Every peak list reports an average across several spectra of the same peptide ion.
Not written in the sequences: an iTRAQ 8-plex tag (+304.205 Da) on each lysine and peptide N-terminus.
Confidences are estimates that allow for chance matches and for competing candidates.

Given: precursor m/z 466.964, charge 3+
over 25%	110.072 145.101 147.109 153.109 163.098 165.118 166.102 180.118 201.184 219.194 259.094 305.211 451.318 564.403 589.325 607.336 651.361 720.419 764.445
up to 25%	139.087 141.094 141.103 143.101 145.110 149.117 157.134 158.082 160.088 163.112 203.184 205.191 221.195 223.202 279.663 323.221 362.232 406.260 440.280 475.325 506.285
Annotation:
451.318	y1
651.361	b4
305.211	tag ion
564.403	y2
764.445	b5
406.260	b1
Top candidate: TSTGLALK (high, 99%)
Elemental formula: C48[13C]14H111N15[15N]2O18
Monoisotopic mass: 1397.8703 Da
Matched intensity: 20%
Protein match: PTS system fructose-specific EIIB'BC component (fruA, P20966)
Location: 183-190
Order not shown by the fragments: S2-G4

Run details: Source species: Escherichia coli. How were the ions fragmented? By HCD.